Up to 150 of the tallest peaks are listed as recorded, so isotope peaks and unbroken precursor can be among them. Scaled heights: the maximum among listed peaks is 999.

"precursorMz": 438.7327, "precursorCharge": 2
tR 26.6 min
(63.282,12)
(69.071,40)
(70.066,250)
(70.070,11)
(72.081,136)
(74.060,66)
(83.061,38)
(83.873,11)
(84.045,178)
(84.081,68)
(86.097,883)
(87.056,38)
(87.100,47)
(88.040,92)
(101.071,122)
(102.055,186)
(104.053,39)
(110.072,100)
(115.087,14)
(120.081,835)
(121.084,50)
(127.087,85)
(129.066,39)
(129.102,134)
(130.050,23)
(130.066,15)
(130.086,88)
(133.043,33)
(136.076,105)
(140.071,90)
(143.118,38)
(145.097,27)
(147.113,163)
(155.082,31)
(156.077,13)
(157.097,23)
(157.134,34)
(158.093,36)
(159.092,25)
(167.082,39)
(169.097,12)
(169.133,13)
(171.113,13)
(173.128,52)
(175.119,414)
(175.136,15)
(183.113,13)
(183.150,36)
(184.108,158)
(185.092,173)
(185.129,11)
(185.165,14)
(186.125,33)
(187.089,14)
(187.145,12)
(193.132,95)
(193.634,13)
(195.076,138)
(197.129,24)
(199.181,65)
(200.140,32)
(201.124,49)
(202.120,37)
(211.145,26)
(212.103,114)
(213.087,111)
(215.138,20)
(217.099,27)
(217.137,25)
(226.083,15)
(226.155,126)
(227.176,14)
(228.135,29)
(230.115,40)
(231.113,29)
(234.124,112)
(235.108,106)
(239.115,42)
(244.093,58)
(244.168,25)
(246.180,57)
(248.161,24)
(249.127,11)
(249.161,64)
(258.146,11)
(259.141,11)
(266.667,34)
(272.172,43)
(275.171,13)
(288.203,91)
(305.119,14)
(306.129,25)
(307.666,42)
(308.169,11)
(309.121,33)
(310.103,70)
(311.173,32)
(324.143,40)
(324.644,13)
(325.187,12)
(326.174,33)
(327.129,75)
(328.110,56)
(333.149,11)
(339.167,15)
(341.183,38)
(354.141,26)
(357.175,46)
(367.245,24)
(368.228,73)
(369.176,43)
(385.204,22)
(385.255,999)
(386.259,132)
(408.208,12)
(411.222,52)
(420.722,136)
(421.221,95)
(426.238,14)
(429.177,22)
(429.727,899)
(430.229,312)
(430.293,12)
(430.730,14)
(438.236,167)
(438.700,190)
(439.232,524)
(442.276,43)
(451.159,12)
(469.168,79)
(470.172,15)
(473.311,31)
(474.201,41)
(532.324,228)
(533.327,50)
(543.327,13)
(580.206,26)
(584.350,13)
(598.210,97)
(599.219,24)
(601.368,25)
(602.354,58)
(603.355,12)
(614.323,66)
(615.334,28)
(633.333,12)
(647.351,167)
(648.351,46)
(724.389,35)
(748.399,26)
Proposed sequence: QTDFPLR
Assignment confidence: secure, 99%
Also possible: n/a
Modified residues: none; Theoretical neutral mass: 875.4501 Da; Explained intensity: 53%; Bond coverage: 6 of 6; Protein match: RRM domain-containing protein (PSYICH_LOCUS3163, A0A9P0G9Z4); Position in protein: 210-216
Assigned peaks:
- 70.066: imm(P)
- 74.060: imm(T)
- 84.045: imm(Q-NH3)
- 86.097: imm(L/I)
- 87.100: imm(L/I) iso1
- 88.040: imm(D)
- 101.071: a1
- 120.081: imm(F)
- 121.084: imm(F) iso1
- 158.093: y1-NH3
- 175.119: y1
- 183.150: int. PL-CO
- 202.120: a2
- 211.145: int. PL
- 212.103: b2-H2O
- 213.087: b2-NH3
- 230.115: b2
- 266.667: y4²⁺
- 288.203: y2
- 327.129: b3-H2O
- 328.110: b3-NH3
- 367.245: y3-H2O
- 368.228: y3-NH3
- 385.255: y3
- 386.259: y3 iso1
- 429.727: parent-H2O²⁺
- 430.229: parent-H2O²⁺ iso1
- 430.730: parent-H2O²⁺ iso2
- 474.201: b4-H2O
- 532.324: y4
- 533.327: y4 iso1
- 647.351: y5
- 648.351: y5 iso1
- 748.399: y6

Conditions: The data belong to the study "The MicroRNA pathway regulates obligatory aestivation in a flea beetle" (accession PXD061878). Taxonomy: Psylliodes chrysocephalus. Recorded for this sample: material: whole body, adult females (pool of 4). The peptides come from proteins digested with trypsin. Acquisition details: instrument Q Exactive, fragmentation HCD.